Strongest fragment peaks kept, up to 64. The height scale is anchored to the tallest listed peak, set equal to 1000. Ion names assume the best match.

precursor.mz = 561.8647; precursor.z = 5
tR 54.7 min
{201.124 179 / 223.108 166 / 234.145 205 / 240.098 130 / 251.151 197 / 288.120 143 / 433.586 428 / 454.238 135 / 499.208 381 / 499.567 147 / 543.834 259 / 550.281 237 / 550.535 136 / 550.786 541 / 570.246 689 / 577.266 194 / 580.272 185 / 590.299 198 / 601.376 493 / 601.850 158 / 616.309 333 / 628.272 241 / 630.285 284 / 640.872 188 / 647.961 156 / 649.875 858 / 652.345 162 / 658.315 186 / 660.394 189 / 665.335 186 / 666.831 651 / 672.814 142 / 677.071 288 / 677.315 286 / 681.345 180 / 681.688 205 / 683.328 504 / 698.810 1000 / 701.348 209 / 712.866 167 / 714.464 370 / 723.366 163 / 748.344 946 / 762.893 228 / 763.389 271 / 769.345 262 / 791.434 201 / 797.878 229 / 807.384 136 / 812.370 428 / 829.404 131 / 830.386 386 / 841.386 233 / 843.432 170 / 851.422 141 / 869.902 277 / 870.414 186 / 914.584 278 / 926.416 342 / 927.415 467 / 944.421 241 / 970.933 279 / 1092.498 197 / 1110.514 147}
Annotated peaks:
| m/z | ion |
|---|---|
| 698.810 | y11²⁺ |
| 748.344 | y12²⁺ |
| 927.415 | y16²⁺ |
| 630.285 | y10²⁺ |
| 970.933 | y17²⁺ |
| 869.902 | y15²⁺ |
| 769.345 | y20³⁺ |
| 628.272 | y5 |
| 841.386 | y14²⁺ |
| 797.878 | y13²⁺ |
| 234.145 | y2 |
| 580.272 | y15³⁺ |
| 843.432 | b16-NH3²⁺ |
| 288.120 | b3 |
Proposed peptide: TGEVLHEVSN[+0.9840]GSVVHRLC[+57.0215]SDSC[+57.0215]FSK (confident)
Chemical formula: C116H185N35O42S2
Bond coverage: 12 of 24
Observed mass: 2804.287 Da

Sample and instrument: Species of origin: Homo sapiens. The sample: strain: U2OS; treatment: untreated; time: 0 h; extract: His10-SUMO-2 conjugate purification (denaturing). Enzymatic digestion was performed using trypsin. Acquired with HCD fragmentation.